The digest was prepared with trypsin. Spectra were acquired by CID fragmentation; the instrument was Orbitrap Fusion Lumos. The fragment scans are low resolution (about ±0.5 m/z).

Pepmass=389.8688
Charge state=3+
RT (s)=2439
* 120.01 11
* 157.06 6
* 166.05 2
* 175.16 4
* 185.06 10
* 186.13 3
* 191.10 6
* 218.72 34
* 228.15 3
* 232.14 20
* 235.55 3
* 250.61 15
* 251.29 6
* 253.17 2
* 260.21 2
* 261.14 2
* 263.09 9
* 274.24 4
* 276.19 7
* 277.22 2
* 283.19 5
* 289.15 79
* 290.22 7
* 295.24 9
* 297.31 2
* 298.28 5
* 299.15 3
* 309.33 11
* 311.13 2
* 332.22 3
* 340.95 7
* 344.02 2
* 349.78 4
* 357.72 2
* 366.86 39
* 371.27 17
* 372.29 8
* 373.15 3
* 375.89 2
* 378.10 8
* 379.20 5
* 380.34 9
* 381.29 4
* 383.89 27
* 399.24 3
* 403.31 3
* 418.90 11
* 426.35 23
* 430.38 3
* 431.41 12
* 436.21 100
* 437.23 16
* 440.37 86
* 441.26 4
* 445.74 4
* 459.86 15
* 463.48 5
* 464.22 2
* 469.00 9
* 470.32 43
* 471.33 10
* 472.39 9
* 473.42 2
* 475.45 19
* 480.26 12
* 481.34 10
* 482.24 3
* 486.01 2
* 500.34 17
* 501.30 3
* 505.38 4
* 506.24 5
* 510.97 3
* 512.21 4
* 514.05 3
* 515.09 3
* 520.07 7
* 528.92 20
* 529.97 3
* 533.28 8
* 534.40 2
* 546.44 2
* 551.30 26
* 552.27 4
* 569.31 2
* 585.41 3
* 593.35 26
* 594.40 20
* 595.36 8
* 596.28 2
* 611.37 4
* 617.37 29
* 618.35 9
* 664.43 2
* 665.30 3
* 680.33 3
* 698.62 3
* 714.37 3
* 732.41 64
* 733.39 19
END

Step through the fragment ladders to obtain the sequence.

The precursor, m/z 389.8688 with charge state 3+, has neutral mass 1166.585 Da.

y series (read from the C-terminus; start 19.018, water plus a proton):
y1 175.16: +156.14 = R
y2 232.14: +56.98 = G
y3 289.15: +57.01 = G
y4 436.21: +147.06 = F
y5 551.30: +115.09 = D
From the end of the y ladder to the whole peptide (MH+): 616.29 = a gap of unknown composition

b series, reading in from the N-terminus, initial value a proton (1.007):
b2 228.15: +227.14 = a gap consistent with A + R, or K/Q + V, or L/I + N
b4 470.32: +242.17 = a gap consistent with E + L/I, or K/Q + N
b5 617.37: +147.05 = F
b6 732.41: +115.04 = D

Result: {227.14}{242.17}FDFGGR, incomplete where a mass is shown.

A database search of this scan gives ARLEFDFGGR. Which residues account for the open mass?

Gap 227.14 -> AR (227.138)
Gap 242.17 -> LE (242.127)
Total: 1166.583 Da calculated, 1166.585 Da from the precursor.

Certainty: almost certain
Fragment assignments: 120.01 = imm F | 175.16 = y1+ | 218.72 = y4++ | 228.15 = b2+ | 232.14 = y2+ | 276.19 = y5++ | 289.15 = y3+ | 309.33 = b5++ | 366.86 = b6++ | 383.89 = p-H2O+++ | 431.41 = b7-H2O++ | 436.21 = y4+ | 437.23 = y4+ M+1 | 440.37 = b7++ | 459.86 = b8-H2O++ | 469.00 = b8++ | 470.32 = b4+ | 471.33 = b4+ M+1 | 551.30 = y5+ | 552.27 = y5+ M+1 | 617.37 = b5+ | 618.35 = b5+ M+1 | 732.41 = b6+ | 733.39 = b6+ M+1